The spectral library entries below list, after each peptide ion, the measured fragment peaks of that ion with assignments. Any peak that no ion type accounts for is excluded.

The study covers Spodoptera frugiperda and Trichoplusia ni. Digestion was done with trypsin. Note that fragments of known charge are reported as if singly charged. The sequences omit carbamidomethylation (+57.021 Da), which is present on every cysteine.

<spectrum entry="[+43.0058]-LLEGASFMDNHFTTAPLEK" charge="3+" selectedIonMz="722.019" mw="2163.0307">
<Mz>120.081 129.102 130.087 147.113 157.098 215.139 243.134 258.146 270.181 276.156 300.155 340.187 399.225 486.293 557.328 759.419 819.379 854.911 883.422 906.491 947.944 1550.733</Mz>
<ab>14 91 11 11 100 18 33 20 50 18 14 13 16 94 25 19 15 12 73 17 38 25</ab>
<ann>"imm. F" "a1" "y1-NH3" "y1" "b1" "LE-CO internal" "LE internal" "y2-H2O" "b2" "y2" "LEG internal" "PLE internal" "b3" "y4" "y5" "y7" "y14 2+" "y15 2+" "y16 2+" "y8" "y17 2+" "y13"</ann>
</spectrum>
How sure: 85%